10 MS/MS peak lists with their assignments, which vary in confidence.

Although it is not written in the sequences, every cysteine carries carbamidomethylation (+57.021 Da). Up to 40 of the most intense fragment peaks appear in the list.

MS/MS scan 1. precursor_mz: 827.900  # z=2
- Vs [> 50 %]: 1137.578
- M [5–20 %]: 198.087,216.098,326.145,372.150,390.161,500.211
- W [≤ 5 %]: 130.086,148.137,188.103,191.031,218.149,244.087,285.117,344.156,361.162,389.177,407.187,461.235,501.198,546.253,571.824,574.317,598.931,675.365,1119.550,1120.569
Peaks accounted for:
130.086	y1-NH3
188.103	internal NT-CO
198.087	internal NT-H2O
216.098	internal NT
218.149	y2
326.145	internal NTQ-H2O
344.156	internal NTQ
372.150	b4-H2O
390.161	b4
461.235	y4
500.211	b5-H2O
501.198	b5-NH3
574.317	y5
675.365	y6
1137.578	y10
Peptide: SSNTQPTTYTLNEAK
Estimated probability: 90%
Mods: none | Neutral mass: 1653.785 Da

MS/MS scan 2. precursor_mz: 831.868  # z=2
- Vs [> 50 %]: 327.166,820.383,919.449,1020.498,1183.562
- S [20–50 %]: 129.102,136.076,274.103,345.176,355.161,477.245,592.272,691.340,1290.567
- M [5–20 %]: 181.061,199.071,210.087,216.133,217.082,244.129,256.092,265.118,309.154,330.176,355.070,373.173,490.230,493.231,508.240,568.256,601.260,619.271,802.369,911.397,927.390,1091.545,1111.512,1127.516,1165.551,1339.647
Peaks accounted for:
129.102	y1-H2O
136.076	immonium Y
199.071	b2-H2O
217.082	b2
256.092	b3-H2O
274.103	b3
345.176	a4
355.161	b4-H2O
373.173	b4
568.256	y5
911.397	y8
Peptide: ESGVYN[Deamidated]VEVDFGGCK via the M+2 peak
Estimated probability: 75%
Neutral mass: 1661.721 Da (M+2 peak)

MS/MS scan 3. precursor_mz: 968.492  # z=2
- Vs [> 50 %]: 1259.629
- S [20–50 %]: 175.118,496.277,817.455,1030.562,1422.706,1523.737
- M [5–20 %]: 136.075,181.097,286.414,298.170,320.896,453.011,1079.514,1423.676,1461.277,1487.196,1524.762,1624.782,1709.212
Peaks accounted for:
136.075	immonium Y
175.118	y1
181.097	b2-H2O
496.277	b5-H2O
817.455	y8
1030.562	y10
1259.629	y13
1422.706	y14
1523.737	y15
1624.782	y16
Peptide: PTLTTYGGDNVASNSGILR
Estimated probability: 90%
Mods: none | Neutral mass: 1934.969 Da

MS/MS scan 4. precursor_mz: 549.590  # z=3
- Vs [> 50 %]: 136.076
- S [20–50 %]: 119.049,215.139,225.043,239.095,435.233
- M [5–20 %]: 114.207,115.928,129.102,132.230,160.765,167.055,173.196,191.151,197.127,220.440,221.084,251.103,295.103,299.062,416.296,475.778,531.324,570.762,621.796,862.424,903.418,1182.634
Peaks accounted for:
129.102	y1-H2O
136.076	immonium Y
215.139	a2
416.296	y3
531.324	y4
570.762	y9 2+
862.424	y7
Peptide: ELYTDYESDN[Deamidated]LRK
Estimated probability: 85%
Mods: deamidation on N10 | Neutral mass: 1645.748 Da

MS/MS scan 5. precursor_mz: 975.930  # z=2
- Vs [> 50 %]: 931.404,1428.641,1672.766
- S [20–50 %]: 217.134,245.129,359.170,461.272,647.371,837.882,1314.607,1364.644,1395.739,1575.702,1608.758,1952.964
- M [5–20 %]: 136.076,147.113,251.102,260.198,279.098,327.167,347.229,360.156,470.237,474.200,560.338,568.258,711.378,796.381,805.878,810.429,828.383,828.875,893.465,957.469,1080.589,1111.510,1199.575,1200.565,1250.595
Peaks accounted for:
136.076	immonium Y
147.113	y1
217.134	internal PF-CO
245.129	internal PF
251.102	a2
260.198	y2
279.098	b2
347.229	y3
359.170	internal PFN
360.156	internal DPF
461.272	y4
470.237	y8-H2O 2+
474.200	internal DPFN
560.338	y5
647.371	y6
810.429	y7
957.469	y8
1199.575	y10
1250.595	y11-CH4SO
1314.607	y11
1364.644	y12-CH4SO
1428.641	y12
1575.702	y13
1608.758	y14-CH4SO
1672.766	y14
Peptide: YDPFNN[Deamidated]NQM[Oxidation]YSVNSIK
Estimated probability: 70%
Also possible: YDPFNNN[Deamidated]QM[Oxidation]YSVNSIK 20%
The site of the modification is ambiguous.
Neutral mass: 1949.845 Da

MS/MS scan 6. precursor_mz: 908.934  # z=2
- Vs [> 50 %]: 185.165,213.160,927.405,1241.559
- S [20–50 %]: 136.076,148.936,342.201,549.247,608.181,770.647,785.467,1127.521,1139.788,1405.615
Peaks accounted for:
136.076	immonium Y
185.165	a2
213.160	b2
342.201	b3
549.247	y5
927.405	y9
1127.521	y11
1241.559	y12
Peptide: IVEAYNSIGASYAN[Deamidated]TDK
Estimated probability: 80%
Neutral mass: 1815.853 Da

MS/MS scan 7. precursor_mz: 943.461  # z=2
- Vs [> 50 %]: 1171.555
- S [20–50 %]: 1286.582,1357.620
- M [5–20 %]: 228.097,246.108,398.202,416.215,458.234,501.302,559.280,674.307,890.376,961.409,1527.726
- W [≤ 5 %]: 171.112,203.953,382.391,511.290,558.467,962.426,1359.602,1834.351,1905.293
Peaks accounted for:
171.112	internal GL
228.097	b3-H2O
246.108	b3
398.202	b5-H2O
416.215	b5
458.234	y4
511.290	b6-H2O
559.280	y5
674.307	y6
890.376	y8
961.409	y9
1171.555	y11
1286.582	y12
1357.620	y13
1527.726	y15
Peptide: TSGLGIADPIATN[Deamidated]DTPEGR
Estimated probability: 98%
Mods: deamidation on N13 | Neutral mass: 1884.907 Da

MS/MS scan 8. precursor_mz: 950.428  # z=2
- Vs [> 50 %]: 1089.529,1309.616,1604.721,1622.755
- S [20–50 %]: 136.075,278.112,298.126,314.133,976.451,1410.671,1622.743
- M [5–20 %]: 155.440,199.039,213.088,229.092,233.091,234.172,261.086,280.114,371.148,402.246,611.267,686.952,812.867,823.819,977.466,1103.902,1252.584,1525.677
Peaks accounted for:
136.075	immonium Y
213.088	internal PD
261.086	b2-NH3
278.112	b2
314.133	internal PDT
402.246	y3
976.451	y8
1089.529	y9
1252.584	y10
1309.616	y11
1410.671	y12
1525.677	y13
1604.721	y14-H2O
1622.743	y14
Peptide: YNPDTGYLN[Ammonia-loss]GEQYNIR
Estimated probability: 55%
Also possible: YNPDTGYLNGEQ[Ammonia-loss]YNIR 10%; YNPDTGYLNGEQYN[Ammonia-loss]IR 5%
The site of the modification is ambiguous.
Neutral mass: 1898.841 Da

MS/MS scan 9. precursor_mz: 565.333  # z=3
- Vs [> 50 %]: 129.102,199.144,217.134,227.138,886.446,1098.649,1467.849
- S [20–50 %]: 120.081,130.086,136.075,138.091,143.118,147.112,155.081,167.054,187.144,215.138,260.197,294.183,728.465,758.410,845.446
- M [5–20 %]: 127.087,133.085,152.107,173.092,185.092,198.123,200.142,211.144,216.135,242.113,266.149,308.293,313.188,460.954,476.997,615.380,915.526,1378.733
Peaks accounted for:
127.087	internal GP-CO
129.102	y1-H2O
130.086	y1-NH3
147.112	y1
155.081	internal GP
185.092	internal PS
187.144	y3 2+
198.123	internal SK-H2O
199.144	a2
216.135	internal SK
227.138	b2
242.113	internal GPS
260.197	y2
266.149	b3-H2O
313.188	internal PSK
615.380	y5
728.465	y6
1098.649	y10
1467.849	y14
Peptide: [Delta:H(2)C(2)]-VTGPSKPSSVIQNIIK
Estimated probability: 40%
Neutral mass: 1692.977 Da

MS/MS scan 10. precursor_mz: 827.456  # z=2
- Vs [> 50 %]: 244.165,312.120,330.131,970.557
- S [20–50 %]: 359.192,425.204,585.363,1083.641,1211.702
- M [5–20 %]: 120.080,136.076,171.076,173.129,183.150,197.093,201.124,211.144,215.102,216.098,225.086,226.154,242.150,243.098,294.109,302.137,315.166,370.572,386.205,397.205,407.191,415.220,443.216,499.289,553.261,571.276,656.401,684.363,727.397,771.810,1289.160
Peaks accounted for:
173.129	internal SI-CO
201.124	internal SI
215.102	a2
225.086	b2-H2O
226.154	y2-H2O
242.150	internal IQ
243.098	b2
244.165	y2
302.137	a3
312.120	b3-H2O
315.166	internal ISN
330.131	b3
359.192	y3
386.205	internal SNIA
415.220	a4
425.204	b4-H2O
443.216	b4
553.261	b5-H2O
571.276	b5
585.363	y5
656.401	y6
684.363	b6
970.557	y9
1083.641	y10
1211.702	y11
Peptide: [Acetyl]-EASIQISNIALIDPK
Estimated probability: 80%
Neutral mass: 1652.897 Da

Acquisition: Organism of origin: Flavobacterium johnsoniae. Proteins were cut into peptides with trypsin. Acquisition was done on Q Exactive Plus. The software merged each recognised isotope cluster into one peak at charge 1.